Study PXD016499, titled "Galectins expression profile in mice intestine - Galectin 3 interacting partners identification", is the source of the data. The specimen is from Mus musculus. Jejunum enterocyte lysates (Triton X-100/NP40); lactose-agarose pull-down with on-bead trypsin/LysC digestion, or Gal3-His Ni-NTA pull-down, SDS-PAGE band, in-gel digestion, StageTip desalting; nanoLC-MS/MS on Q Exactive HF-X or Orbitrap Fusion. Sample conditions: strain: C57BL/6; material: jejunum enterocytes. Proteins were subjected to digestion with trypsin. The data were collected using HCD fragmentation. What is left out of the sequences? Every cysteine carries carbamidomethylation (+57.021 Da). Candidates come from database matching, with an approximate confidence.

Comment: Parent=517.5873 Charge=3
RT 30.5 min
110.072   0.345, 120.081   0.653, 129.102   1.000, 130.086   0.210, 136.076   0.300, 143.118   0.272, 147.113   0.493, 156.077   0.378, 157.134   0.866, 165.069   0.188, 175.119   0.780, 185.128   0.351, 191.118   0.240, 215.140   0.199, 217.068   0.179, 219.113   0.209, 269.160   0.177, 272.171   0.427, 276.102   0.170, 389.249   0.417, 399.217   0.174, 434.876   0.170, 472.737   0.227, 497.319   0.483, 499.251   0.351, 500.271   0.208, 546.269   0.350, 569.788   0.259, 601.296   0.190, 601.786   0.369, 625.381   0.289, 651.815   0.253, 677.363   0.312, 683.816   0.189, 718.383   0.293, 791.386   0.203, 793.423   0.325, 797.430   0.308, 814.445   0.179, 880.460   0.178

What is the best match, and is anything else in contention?
ALM(+15.99)QFM(+15.99)GDQPKPR
Reliability: confident, 99%

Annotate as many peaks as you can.
120.081 [immonium F], 157.134 [a2], 175.119 [y1], 185.128 [b2], 272.171 [y2], 276.102 [int. M(+15.99)Q], 399.217 [y7++], 472.737 [y8++], 497.319 [y4], 546.269 [y9++], 601.296 [y10-H2O++], 601.786 [y10-NH3++], 625.381 [y5], 651.815 [y11-CH4SO++], 683.816 [y11++], 797.430 [y7], 880.460 [y8-CH4SO]

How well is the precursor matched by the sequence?
Since the calculated m/z is 517.5866, the error works out to +1.3 ppm.